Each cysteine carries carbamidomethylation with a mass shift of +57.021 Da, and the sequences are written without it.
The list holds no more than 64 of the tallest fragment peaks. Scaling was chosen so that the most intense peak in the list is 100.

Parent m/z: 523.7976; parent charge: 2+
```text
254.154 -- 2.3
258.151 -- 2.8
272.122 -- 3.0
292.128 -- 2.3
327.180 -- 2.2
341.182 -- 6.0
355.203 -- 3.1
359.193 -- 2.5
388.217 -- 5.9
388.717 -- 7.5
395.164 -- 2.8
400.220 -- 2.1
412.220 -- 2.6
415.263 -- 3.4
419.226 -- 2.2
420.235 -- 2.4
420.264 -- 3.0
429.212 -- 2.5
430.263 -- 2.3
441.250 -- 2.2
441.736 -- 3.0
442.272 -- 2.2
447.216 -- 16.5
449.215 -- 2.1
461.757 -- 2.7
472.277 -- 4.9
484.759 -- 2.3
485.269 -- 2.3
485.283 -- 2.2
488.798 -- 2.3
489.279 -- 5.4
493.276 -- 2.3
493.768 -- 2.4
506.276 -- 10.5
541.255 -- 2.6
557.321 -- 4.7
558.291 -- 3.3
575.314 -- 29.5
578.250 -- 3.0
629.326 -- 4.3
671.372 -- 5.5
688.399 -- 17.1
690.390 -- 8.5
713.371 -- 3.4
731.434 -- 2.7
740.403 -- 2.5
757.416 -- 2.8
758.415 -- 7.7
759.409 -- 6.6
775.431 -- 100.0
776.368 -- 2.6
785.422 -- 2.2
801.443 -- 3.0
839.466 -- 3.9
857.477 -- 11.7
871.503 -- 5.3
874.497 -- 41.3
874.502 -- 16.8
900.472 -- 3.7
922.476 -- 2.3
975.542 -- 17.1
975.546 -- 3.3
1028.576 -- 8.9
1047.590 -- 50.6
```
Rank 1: ATVSLKENGK
Estimated confidence: 0.99
Competing matches: none in contention
Modified residues: none; Calculated mass: 1045.5768 Da; Share of listed intensity explained: 52%; Backbone bonds with an ion: 7 of 9; Protein's organism: Flavobacterium johnsoniae; Residues the ladder does not order: E7-G9
Peak assignments:
m/z 775.431: y7
m/z 874.497: y8
m/z 575.314: y5
m/z 688.399: y6
m/z 447.216: y4
m/z 857.477: y8-NH3
m/z 341.182: b4-H2O
m/z 388.217: y7^2+
m/z 671.372: y6-NH3
m/z 472.277: b5
m/z 900.472: b9
m/z 975.546: y9
m/z 558.291: y5-NH3
m/z 441.736: b9-H2O^2+
m/z 757.416: y7-H2O
m/z 359.193: b4
m/z 429.212: y4-H2O
m/z 485.269: LKEN internal

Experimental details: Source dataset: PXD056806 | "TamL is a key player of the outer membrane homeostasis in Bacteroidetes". Taxon: Flavobacterium johnsoniae. Experimental condition: medium: CYE medium. Proteins were cut into peptides with trypsin. Analysis was carried out on timsTOF Pro.